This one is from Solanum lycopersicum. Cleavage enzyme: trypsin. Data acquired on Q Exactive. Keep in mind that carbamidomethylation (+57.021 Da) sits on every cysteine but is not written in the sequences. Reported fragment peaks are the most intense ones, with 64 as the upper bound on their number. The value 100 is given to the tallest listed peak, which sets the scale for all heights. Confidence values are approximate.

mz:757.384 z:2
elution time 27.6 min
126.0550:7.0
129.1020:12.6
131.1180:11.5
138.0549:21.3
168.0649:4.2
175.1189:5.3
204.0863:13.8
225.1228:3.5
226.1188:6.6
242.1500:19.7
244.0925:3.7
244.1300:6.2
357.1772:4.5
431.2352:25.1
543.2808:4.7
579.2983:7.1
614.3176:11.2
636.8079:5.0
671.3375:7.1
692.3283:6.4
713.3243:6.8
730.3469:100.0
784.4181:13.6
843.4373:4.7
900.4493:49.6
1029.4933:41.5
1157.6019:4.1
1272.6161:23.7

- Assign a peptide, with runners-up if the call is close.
  IQDKEGIPSDQQR, probability 99%

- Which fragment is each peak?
  730.3469 [y6] | 900.4493 [y8] | 1029.4933 [y9] | 431.2352 [y3] | 1272.6161 [y11] | 242.1500 [b2] | 784.4181 [b7] | 614.3176 [b5] | 579.2983 [y10++] | 671.3375 [b6] | 713.3243 [y6-NH3] | 692.3283 [y12-NH3++] | 244.1300 [DK internal] | 175.1189 [y1] | 636.8079 [y11++] | 843.4373 [y7] | 357.1772 [b3] | 1157.6019 [y10] | 244.0925 [QD internal] | 225.1228 [b2-NH3]

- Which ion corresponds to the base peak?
  m/z 730.3469 is identified as y6, representing the last 6 residues (PSDQQR), charge 1+.

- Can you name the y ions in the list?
  y1, y3, y6, y7, y8, y9, y10 and y11.